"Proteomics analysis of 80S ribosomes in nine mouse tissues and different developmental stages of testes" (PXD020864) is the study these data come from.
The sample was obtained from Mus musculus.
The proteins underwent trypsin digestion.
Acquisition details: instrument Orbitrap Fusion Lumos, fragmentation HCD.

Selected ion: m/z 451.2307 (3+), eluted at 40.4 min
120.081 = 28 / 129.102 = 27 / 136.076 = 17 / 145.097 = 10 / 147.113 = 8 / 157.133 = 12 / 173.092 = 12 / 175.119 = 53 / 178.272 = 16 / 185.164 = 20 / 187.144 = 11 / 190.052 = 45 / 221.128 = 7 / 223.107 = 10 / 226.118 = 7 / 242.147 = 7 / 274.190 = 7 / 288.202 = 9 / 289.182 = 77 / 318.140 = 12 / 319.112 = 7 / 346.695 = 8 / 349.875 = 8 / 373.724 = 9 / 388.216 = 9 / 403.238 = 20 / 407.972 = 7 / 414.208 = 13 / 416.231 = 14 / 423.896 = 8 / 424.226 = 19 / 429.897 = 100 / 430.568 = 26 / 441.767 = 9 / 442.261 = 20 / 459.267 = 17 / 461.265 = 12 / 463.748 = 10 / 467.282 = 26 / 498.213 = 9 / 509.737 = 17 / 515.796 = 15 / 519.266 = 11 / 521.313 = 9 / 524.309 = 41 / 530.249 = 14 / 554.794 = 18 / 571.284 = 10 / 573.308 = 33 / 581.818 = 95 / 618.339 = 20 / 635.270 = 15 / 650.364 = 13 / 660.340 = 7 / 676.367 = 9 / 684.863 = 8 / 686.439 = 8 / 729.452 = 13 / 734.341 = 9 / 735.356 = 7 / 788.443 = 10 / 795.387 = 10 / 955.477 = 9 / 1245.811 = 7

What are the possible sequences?
(+42.01)-M(+15.99)DNKLDVFRR
Confidence: firm, 99%
Alternative assignments: none in contention

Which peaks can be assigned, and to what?
175.119 y1 | 289.182 y4^2+ | 346.695 y5^2+ | 403.238 y6^2+ | 467.282 y7^2+ | 524.309 y8^2+ | 349.875 y8^3+ | 581.818 y9^2+ | 388.216 y9^3+ | 190.052 b1 | 461.265 y3-NH3 | 788.443 y6-NH3 | 515.796 y8-NH3^2+ | 573.308 y9-NH3^2+ | 429.897 precursor-CH4SO^3+ | 120.081 Imm-F